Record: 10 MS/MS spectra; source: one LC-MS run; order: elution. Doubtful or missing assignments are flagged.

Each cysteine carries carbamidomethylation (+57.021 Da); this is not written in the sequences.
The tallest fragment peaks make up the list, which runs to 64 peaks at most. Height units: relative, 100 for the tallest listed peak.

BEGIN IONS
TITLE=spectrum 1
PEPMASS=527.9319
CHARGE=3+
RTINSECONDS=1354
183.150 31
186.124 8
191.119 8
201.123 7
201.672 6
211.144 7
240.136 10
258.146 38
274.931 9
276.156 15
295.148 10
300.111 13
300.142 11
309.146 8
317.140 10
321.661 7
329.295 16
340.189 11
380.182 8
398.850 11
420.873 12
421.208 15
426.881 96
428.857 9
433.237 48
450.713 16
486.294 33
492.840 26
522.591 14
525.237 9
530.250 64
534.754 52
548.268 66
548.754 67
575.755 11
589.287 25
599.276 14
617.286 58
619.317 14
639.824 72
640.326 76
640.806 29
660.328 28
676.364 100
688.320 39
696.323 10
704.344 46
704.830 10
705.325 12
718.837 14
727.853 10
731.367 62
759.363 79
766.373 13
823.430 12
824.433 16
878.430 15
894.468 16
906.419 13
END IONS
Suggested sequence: unidentified
Precursor neutral mass: 1580.774 Da

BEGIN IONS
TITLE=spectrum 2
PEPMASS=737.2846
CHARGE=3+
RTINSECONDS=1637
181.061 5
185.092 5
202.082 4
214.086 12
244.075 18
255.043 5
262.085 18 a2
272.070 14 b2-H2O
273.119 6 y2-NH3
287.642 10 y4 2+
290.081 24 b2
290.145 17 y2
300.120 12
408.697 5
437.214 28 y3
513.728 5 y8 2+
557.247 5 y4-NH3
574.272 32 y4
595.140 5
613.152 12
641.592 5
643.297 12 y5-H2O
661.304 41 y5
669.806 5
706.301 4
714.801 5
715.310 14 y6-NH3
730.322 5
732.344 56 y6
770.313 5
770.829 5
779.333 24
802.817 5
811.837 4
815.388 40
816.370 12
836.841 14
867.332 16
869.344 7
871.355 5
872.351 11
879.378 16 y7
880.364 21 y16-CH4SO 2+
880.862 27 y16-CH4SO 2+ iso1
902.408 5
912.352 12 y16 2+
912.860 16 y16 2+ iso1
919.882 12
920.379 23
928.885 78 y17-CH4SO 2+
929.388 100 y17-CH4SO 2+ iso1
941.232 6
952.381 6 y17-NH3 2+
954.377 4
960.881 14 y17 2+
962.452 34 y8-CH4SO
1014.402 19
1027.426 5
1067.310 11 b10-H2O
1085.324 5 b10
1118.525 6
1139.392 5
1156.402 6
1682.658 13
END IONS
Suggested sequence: ECPSDECGAGVFM[Oxidation]ASHFDR and a sodium ion in place of a proton (+21.982 Da), position not fixed by the fragments
How sure: fairly high
Source protein: Ubiquitin-ribosomal protein eS31 fusion protein (RPS27A, P62979); Location: 120-138; Protein's organism: Homo sapiens; Precursor neutral mass: 2208.832 Da

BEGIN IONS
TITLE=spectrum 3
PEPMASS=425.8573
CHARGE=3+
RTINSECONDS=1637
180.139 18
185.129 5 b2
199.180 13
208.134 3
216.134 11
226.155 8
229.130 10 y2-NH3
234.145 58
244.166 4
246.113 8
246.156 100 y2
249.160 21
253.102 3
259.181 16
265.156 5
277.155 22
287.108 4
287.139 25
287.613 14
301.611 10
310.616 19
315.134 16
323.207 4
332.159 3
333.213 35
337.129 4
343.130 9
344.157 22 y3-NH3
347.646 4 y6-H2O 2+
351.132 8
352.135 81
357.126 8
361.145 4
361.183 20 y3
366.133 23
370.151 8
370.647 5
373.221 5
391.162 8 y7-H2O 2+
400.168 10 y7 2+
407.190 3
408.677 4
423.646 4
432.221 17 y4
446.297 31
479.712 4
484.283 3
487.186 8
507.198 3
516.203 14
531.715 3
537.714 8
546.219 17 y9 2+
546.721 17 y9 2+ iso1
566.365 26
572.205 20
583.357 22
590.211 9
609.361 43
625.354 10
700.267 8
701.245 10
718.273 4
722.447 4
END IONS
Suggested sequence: ALYESELADAR with a calcium ion in place of two protons (+37.947 Da); the site is not settled
How sure: fairly high
Source protein: Lamin-B2 (LMNB2, Q03252); Location: 94-104; Protein's organism: Homo sapiens; Precursor neutral mass: 1274.550 Da

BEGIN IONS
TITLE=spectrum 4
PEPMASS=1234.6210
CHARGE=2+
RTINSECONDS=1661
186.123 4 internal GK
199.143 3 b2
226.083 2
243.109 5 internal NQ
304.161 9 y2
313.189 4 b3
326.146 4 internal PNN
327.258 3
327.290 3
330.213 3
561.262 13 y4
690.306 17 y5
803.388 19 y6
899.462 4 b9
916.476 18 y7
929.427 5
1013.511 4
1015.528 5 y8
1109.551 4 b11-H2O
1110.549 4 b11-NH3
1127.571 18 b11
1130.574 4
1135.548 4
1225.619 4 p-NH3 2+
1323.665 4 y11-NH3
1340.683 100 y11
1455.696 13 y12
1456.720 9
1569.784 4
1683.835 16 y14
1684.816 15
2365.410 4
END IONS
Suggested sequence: VVNQGTGKDLDPNNVIIEQEER isolated at M+1
How sure: very low
Alternatives: VVNQGTGKDLDPNN[Deamidated]VIIEQEER - very low
Precursor neutral mass: 2467.227 Da (M+1 peak)

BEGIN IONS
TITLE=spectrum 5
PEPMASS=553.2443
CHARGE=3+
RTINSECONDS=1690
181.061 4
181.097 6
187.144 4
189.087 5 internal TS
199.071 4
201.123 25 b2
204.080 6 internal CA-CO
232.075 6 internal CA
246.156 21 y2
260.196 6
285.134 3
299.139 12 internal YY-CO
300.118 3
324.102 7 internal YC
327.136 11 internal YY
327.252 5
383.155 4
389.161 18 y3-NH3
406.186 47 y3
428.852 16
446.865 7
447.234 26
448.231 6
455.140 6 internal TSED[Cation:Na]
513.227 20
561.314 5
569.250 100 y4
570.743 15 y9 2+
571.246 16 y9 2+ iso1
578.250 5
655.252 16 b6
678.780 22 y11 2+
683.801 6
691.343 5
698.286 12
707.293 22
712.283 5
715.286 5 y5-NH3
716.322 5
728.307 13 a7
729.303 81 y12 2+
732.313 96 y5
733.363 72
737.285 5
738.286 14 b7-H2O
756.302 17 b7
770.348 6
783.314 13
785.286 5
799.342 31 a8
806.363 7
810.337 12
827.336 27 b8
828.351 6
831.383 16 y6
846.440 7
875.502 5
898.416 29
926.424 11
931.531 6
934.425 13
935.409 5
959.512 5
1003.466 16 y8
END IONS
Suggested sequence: SLTSEDTAVYYCAR with a sodium ion in place of a proton (+21.982 Da); the site is not settled
How sure: fairly high
Precursor neutral mass: 1656.711 Da

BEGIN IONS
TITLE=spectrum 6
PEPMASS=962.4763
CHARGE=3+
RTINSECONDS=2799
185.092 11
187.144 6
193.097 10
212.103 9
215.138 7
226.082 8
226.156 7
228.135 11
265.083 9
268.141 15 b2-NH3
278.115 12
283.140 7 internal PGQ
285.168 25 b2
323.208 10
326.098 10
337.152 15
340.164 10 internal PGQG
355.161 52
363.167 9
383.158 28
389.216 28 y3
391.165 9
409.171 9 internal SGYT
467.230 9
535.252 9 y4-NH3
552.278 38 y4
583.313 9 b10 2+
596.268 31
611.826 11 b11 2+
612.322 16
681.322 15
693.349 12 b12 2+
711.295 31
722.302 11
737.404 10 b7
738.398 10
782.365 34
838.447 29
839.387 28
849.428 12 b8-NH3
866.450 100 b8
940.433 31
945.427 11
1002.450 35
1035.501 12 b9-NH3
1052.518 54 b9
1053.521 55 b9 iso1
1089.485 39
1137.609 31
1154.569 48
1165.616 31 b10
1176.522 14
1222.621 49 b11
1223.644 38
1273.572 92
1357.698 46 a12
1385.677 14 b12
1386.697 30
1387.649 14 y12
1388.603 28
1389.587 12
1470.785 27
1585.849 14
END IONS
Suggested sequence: QRPGQGLEWIGYIN[Deamidated]PSSGYTKYNQK
How sure: fairly high
Elemental formula: C130H193N35O40; Calculated monoisotopic mass: 2884.4144 Da; Error: -2.5 ppm; Precursor neutral mass: 2884.407 Da

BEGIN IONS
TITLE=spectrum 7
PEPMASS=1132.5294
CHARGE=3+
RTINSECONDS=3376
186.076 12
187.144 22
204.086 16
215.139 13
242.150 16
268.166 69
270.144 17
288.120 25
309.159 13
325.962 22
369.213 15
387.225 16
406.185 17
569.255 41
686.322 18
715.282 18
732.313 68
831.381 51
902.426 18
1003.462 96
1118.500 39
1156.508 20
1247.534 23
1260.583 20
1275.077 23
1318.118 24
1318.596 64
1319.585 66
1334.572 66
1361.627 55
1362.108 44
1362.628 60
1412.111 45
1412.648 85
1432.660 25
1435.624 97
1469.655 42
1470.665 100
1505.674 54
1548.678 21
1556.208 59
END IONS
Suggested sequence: no reliable match
Precursor neutral mass: 3394.566 Da

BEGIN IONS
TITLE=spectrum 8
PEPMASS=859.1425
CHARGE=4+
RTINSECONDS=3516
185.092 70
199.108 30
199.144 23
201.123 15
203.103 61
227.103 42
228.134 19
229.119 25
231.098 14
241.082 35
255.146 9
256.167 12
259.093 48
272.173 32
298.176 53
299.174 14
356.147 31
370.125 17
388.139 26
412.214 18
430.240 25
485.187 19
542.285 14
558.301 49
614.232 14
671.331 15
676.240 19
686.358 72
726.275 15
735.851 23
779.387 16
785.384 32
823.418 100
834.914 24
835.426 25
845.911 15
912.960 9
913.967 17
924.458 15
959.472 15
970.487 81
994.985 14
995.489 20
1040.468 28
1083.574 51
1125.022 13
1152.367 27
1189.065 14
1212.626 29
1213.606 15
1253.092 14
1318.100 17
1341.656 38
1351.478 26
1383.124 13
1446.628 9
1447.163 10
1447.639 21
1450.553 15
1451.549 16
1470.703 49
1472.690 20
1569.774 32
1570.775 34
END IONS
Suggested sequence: no confident match
Precursor neutral mass: 3432.541 Da

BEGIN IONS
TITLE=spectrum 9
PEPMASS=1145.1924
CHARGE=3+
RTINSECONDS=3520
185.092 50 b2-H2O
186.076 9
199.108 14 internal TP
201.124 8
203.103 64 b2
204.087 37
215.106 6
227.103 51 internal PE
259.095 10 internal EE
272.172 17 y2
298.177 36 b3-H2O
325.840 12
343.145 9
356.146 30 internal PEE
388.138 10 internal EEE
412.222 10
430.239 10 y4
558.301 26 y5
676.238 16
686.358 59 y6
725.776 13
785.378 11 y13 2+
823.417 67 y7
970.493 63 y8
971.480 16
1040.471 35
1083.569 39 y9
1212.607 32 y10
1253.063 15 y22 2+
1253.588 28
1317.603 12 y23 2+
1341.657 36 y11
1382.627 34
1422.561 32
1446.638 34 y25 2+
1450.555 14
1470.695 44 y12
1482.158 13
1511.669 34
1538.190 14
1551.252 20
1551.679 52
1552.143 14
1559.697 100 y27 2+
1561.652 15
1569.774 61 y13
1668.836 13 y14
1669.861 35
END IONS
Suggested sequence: TTIPEEEEEEEEAAGVVVEEELFHQQGTPR plus a sodium ion in place of a proton (+21.982 Da), site not determined
How sure: fairly high
Source protein: Lamin-B1 (LMNB1, P20700); Location: 548-577; Protein's organism: Homo sapiens; Precursor neutral mass: 3432.555 Da

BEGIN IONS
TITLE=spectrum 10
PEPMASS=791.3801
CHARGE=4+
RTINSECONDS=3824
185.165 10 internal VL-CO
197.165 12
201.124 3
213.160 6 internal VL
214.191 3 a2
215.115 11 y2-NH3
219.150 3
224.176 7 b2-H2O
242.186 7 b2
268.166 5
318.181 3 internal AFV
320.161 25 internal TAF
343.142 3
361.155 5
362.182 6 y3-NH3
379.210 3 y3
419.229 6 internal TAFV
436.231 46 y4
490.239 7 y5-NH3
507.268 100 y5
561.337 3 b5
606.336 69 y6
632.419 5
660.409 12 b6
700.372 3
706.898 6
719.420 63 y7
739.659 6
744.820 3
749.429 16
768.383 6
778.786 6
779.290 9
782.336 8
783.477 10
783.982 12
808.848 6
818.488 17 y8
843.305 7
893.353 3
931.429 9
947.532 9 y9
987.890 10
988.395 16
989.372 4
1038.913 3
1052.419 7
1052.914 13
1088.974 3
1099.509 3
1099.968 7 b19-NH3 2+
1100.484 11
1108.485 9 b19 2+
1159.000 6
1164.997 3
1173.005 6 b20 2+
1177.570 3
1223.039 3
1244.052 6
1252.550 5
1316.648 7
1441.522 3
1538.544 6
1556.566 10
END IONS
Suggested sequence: KITAFVPNDGCLNFIEENDEVLVAGFGR and a calcium ion in place of two protons (+37.947 Da), position not fixed by the fragments
How sure: low
Precursor neutral mass: 3161.491 Da

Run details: Cleaved with trypsin. Fragmentation: HCD; instrument: Q Exactive.